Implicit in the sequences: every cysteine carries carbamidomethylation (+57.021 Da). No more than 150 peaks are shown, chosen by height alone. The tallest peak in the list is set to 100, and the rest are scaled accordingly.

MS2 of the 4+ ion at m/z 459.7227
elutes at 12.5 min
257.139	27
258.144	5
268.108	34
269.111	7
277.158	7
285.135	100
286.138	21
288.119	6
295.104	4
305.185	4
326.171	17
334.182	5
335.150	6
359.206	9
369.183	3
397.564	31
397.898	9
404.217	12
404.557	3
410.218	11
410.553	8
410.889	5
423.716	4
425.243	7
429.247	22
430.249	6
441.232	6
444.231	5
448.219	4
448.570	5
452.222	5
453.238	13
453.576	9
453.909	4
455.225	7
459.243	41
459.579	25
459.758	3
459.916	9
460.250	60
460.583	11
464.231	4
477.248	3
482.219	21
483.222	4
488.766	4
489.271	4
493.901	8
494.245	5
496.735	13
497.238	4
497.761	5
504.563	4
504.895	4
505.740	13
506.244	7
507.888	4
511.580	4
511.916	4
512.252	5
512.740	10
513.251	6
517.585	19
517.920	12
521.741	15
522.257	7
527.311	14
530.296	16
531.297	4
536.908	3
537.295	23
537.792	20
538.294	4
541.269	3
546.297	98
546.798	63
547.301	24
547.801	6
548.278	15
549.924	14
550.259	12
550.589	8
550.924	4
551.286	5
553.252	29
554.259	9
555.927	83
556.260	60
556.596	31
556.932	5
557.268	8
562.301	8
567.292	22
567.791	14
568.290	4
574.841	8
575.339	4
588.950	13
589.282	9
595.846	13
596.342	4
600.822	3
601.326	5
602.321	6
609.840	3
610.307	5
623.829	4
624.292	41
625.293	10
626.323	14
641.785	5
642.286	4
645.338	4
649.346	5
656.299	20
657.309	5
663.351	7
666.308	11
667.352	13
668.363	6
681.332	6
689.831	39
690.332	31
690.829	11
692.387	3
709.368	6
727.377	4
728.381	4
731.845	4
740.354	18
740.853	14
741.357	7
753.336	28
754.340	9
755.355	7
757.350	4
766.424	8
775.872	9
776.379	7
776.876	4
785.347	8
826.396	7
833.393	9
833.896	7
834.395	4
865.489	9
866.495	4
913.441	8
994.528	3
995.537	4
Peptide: AVDATPRDEKEAAFCR
Certainty: 99%
Close rivals: none
Modified residues: only the fixed ones | Formula: C76H122N24O27S | Share of listed intensity explained: 35% | Backbone bonds with an ion: 11 of 15 | Measured neutral mass: 1834.862 Da | Order not fixed by the main ion series: P6-D8, E9-K10, C15-R16
Peaks accounted for:
int VDA: 286.138
int DAT: 288.119
y2: 335.150
b13^3: 452.222
prec-H2O^4: 455.225
y3: 482.219
y3+i: 483.222
y12^3: 493.901
y8-H2O^2: 496.735
y8-H2O^2+i: 497.238
y8^2: 505.740
y8^2+i: 506.244
y13^3: 517.585
y13^3+i: 517.920
y4: 553.252
y4+i: 554.259
y14^3: 555.927
y14^3+i: 556.260
y14^3+2i: 556.596
y14^3+3i: 556.932
y15^3: 588.950
y15^3+i: 589.282
y5: 624.292
y5+i: 625.293
int PRDEK: 626.323
y11^2: 689.831
y11^2+i: 690.332
y11^2+2i: 690.829
y12-NH3^2: 731.845
y12^2: 740.354
y12^2+i: 740.853
y12^2+2i: 741.357
y6: 753.336
y6+i: 754.340
y13^2: 775.872
y13^2+i: 776.379
y13^2+2i: 776.876
y14^2: 833.393
y14^2+i: 833.896
y14^2+2i: 834.395
Probably co-isolated: KAYGGAYDVM[Oxidation]ASK, charge 3, m/z 459.56; its peaks: y3 305.185, b5 477.248, y5 551.286, y6 666.308

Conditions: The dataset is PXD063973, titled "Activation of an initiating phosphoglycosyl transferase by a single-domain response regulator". Source organism: Myxococcus xanthus DK 1622. The sample: strain: DK1622 background; material: cells. The protease here was trypsin. Measured on Orbitrap Exploris 480 (HCD).